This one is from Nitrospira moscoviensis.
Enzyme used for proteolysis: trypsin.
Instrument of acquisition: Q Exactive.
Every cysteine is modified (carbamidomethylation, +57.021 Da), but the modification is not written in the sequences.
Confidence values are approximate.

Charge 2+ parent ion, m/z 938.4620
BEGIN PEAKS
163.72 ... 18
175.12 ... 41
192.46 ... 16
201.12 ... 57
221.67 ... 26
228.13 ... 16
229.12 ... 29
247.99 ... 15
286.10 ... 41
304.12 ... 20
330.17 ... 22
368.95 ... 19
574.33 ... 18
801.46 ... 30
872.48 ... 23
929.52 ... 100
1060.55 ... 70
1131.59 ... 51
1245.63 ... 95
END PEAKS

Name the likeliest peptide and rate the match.
DLTDSVNAMGANLTAQVR (99%)

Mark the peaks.
y1 (175.12), y5 (574.33), y7 (801.46), y8 (872.48), y9 (929.52), y10 (1060.55), y11 (1131.59), y12 (1245.63), b2 (229.12), b3 (330.17), a2 (201.12), internal NL (228.13), internal TDS-H2O (286.10), internal TDS (304.12)

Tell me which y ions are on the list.
y1, y5, y7, y8, y9, y10, y11 and y12.

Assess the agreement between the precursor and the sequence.
The expected m/z is 938.4651, making the error -3.3 ppm.